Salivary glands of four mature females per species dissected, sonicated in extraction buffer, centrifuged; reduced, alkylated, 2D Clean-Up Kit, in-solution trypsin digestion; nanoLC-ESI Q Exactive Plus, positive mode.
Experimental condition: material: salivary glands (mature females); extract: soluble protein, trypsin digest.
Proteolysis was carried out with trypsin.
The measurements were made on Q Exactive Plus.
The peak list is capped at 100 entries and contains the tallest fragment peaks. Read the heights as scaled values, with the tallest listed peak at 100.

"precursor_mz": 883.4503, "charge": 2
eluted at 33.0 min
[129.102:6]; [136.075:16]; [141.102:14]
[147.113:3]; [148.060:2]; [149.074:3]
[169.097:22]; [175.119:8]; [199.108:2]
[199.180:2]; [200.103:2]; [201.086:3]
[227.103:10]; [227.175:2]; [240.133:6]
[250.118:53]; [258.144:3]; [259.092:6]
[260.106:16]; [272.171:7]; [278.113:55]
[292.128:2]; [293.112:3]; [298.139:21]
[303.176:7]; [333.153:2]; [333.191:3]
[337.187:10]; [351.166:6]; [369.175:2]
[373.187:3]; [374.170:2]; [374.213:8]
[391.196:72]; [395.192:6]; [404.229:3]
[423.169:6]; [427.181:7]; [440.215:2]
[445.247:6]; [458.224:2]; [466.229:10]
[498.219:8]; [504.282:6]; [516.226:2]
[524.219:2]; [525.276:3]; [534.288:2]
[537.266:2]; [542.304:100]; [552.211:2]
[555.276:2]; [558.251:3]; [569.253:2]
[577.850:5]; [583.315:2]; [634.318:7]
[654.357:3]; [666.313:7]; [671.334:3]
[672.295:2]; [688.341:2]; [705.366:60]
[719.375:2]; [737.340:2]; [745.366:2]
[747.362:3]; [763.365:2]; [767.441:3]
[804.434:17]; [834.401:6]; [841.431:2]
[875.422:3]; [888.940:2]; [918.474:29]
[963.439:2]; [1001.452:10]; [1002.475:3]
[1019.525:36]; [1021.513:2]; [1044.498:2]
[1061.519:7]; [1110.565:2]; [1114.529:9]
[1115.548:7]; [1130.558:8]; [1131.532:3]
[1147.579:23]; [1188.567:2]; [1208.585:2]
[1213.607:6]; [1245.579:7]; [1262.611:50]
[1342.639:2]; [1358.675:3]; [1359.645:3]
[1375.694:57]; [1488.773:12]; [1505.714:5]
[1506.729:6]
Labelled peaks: 175.119 -> y_1 +R | 303.176 -> y_2 +Q | 374.213 -> y_3 +A | 445.247 -> y_4 +A | 542.304 -> y_5 +P | 705.366 -> y_6 +Y | 804.434 -> y_7 +V | 918.474 -> y_8 +N | 1019.525 -> y_9 +T | 1147.579 -> y_10 +Q | 1262.611 -> y_11 +D | 1375.694 -> y_12 +L | 688.341 -> y_12++ | 1488.773 -> y_13 +I | 278.113 -> b_2 +NY | 391.196 -> b_3 +I | 504.282 -> b_4 +L | 747.362 -> b_6 +DQ | 1061.519 -> b_9 +TNV | 525.276 -> y_5-NH3 | 1130.558 -> y_10-NH3 | 1245.579 -> y_11-NH3 | 1358.675 -> y_12-NH3 | 260.106 -> b_2-H2O | 373.187 -> b_3-H2O | 374.170 -> b_3-NH3 | 1044.498 -> b_9-NH3 | 250.118 -> a_2 | 719.375 -> a_6 | 141.102 -> internal PA-CO | 169.097 -> internal PA | 199.180 -> internal IL-CO | 200.103 -> internal AQ | 227.175 -> internal IL | 240.133 -> internal PAA | 458.224 -> internal LDQT | 136.075 -> immonium Y
Plausible peptides:
- NYILDQTNVYPAAQR [99%]
Modifications: none
Intensity explained: 73%
Bonds covered: 13 of 14
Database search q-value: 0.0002
Measured neutral mass: 1764.886 Da
Residues the ladder does not order: N1-Y2